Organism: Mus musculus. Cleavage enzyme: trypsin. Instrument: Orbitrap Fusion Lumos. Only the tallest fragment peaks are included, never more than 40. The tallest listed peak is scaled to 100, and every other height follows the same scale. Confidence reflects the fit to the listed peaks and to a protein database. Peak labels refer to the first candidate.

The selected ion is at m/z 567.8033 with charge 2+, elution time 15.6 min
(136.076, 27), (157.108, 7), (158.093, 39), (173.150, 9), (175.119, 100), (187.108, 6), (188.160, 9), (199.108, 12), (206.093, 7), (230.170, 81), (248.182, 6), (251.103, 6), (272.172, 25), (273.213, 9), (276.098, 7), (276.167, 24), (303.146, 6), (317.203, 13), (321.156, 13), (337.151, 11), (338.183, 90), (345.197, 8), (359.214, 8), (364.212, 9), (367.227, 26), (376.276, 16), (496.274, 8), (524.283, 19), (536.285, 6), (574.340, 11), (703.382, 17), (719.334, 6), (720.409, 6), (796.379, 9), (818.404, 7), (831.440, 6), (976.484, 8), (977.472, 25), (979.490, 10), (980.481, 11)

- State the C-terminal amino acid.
  Arginine (R)

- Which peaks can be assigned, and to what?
  175.12 [y1], 719.33 [y6], 818.40 [y7], 317.20 [b1], 574.34 [b4], 703.38 [b5], 831.44 [b6], 157.11 [y1-H2O], 158.09 [y1-NH3], 230.17 [cleaved tag]

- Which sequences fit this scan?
  #1 (+229.16)-SVSAEQER (confidence 99%)

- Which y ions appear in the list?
  y1, y6 and y7.

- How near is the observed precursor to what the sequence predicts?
  m/z calculated: 567.8013. Resulting error: +3.6 ppm.

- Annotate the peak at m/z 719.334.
  m/z 719.334 represents y6, namely the last 6 residues (SAEQER), charge 1+.